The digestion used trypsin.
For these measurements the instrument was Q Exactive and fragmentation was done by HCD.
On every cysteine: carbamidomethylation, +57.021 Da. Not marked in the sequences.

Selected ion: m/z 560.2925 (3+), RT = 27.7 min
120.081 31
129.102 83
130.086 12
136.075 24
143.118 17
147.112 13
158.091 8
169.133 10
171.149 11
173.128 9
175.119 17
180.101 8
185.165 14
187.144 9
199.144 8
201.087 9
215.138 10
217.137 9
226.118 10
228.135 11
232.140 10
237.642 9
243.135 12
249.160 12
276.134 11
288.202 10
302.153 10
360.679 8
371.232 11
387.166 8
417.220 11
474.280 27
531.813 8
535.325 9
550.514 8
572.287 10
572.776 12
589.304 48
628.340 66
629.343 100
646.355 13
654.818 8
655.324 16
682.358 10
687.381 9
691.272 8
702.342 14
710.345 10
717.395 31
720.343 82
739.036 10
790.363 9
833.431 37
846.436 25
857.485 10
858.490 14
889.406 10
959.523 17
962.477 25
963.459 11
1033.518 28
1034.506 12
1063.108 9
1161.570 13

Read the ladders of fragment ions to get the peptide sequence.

Precursor m/z = 560.2925, charge = 3+, neutral mass = 1677.856 Da.

y series, read from the C-terminus, starting from water plus a proton (19.018):
y1 175.119: +156.101 = R
y2 232.140: +57.021 = G
y4 474.280: +242.140 = maybe E + L/I, or K + N; order not shown
y5 589.304: +115.024 = D
y6 720.343: +131.039 = M
y7 833.431: +113.088 = L/I
y8 962.477: +129.046 = E
y9 1033.518: +71.041 = A
y10 1161.570: +128.052 = Q
From the final y ion to the whole peptide (MH+): 517.29 = residues left unassigned

b series from the N-terminal end, starting value H+ (1.007):
b(n) 371.232: +370.225 = residues left unassigned
b(n) 646.355: +275.123 = maybe F + Q, or K + M(+15.99); order not shown
b(n) 717.395: +71.040 = A
b(n) 846.436: +129.041 = E
b(n) 959.523: +113.087 = L/I

Joining the ladders at b 371.232 and y 1161.570: 147.07 = F

So far the sequence reads {370.225}FQAELMD{242.140}GR, with masses in place of the unread parts. I and L are not distinguished.

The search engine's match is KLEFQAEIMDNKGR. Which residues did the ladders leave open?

Gap 370.225 -> KLE (370.222)
Gap 242.140 -> NK (242.138)
Total: 1677.851 Da calculated, 1677.856 Da from the precursor.

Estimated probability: 0.99
Peak labels:
120.08  imm. F
158.09  y1-NH3+
175.12  y1+
201.09  internal-AE
215.14  internal-LE-CO
232.14  y2+
237.64  y4++
243.14  internal-LE
276.13  internal-FQ
360.68  y6++
371.23  b3+
417.22  y7++
474.28  y4+
572.29  y5-NH3+
572.78  y10-NH3++
589.30  y5+
628.34  b5-H2O+
646.36  b5+
654.82  y11++
702.34  y6-H2O+
710.35  y12-H2O++
717.40  b6+
720.34  y6+
833.43  y7+
846.44  b7+
959.52  b8+
962.48  y8+
1033.52  y9+
1161.57  y10+